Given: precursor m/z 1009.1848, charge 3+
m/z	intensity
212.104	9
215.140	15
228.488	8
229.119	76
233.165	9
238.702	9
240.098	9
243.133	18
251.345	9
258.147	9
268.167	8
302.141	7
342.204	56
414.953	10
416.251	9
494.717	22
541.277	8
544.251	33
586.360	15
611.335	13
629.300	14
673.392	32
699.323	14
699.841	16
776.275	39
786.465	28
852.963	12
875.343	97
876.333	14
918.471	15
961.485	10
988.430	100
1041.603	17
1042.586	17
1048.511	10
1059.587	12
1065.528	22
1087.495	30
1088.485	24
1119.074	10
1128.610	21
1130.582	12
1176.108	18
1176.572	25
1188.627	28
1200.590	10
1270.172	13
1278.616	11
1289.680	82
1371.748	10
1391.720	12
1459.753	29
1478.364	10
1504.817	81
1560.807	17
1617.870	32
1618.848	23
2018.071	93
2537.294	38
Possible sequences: {"DLLFSVDDSISESIGGVILFHETLYQK": 0.90}
PTMs: none
Explained intensity: 25%
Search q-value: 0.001
Protein match: Fructose-bisphosphate aldolase B (aldob, Q8JH71)
Residues: 61-87
Marked peaks: y13 at 1504.82, b2 at 229.12, b3 at 342.20, y23 at 2537.29, y14 at 1617.87, y8 at 1065.53, y21++ at 1176.11, y7 at 918.47, y15++ at 852.96, y8-NH3 at 1048.51, y2-NH3 at 258.15

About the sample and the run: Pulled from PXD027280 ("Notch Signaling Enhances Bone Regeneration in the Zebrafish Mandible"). The biological source of the sample is Danio rerio. Conditions of this sample: material: regenerating mandible tissue. Protein digestion was performed with trypsin. The data come from Q Exactive HF. Where isotope peaks gave a fragment's charge, it was converted to its singly charged m/z.